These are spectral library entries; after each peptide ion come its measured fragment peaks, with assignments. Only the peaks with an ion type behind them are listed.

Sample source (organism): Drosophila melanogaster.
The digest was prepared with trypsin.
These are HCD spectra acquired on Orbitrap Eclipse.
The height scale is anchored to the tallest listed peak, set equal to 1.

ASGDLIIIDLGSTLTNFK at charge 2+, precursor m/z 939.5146
199.18/0.07 (internal-LI-CO)
227.17/0.10 (internal-LI)
260.09/0.13 (internal-SGD)
286.14/0.10 (internal-GDL)
294.18/0.09 (y(2))
313.11/0.10 (b(4)-H2O)
331.12/0.28 (b(4))
342.20/0.08 (internal-DLI)
373.17/0.17 (internal-SGDL)
408.22/0.15 (y(3))
416.21/0.15 (a(5))
426.20/0.27 (b(5)-H2O)
444.21/0.52 (b(5))
509.27/0.25 (y(4))
529.30/0.25 (a(6))
539.28/0.20 (b(6)-H2O)
557.29/0.48 (b(6))
622.35/0.10 (y(5))
642.38/0.08 (a(7))
652.36/0.07 (b(7)-H2O)
670.38/0.17 (b(7))
723.40/0.11 (y(6))
810.43/0.13 (y(7))
867.45/0.52 (y(8))
980.54/0.32 (y(9))
1095.56/0.67 (y(10))
1208.65/0.83 (y(11))
1304.72/0.07 (y(12)-NH3)
1321.73/1.00 (y(12))
1434.82/0.32 (y(13))
Reliability: firm

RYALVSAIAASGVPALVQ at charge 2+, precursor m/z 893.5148
147.08/0.17 (y(1))
169.10/0.20 (internal-PA)
246.14/0.19 (y(2))
282.18/0.38 (internal-PAL)
381.25/0.21 (internal-VPAL)
473.28/0.19 (b(9)^2+)
508.80/0.09 (b(10)^2+)
527.32/0.43 (y(5))
543.31/0.03 (b(11)-H2O^2+)
571.82/0.17 (b(12)-H2O^2+)
603.36/0.06 (b(5))
761.43/0.09 (b(7))
846.52/0.06 (a(8))
874.51/0.18 (b(8))
945.55/0.10 (b(9))
1016.59/0.11 (b(10))
1103.62/0.09 (b(11))
1160.64/0.25 (b(12))
1231.71/0.65 (a(13))
1259.71/1.00 (b(13))
1399.80/0.05 (a(15))
1427.79/0.10 (b(15))
1512.88/0.07 (a(16))
1540.88/0.12 (b(16))
1611.96/0.06 (a(17))
1639.95/0.07 (b(17))
Reliability: firm

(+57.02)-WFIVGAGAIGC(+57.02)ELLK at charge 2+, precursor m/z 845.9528
147.11/0.07 (y(1))
216.11/0.60 (a(1))
260.20/0.05 (y(2))
363.18/0.98 (a(2))
373.28/0.05 (y(3))
391.18/1.00 (b(2))
460.19/0.09 (internal-IGC(+57.02)E)
502.32/0.05 (y(4))
504.26/0.51 (b(3))
603.33/0.06 (b(4))
662.35/0.07 (y(5))
719.38/0.39 (y(6))
832.46/0.18 (y(7))
903.50/0.11 (y(8))
960.52/0.36 (y(9))
1031.55/0.23 (y(10))
1088.58/0.92 (y(11))
1187.64/0.74 (y(12))
1300.73/0.54 (y(13))
1447.80/0.13 (y(14))
Reliability: good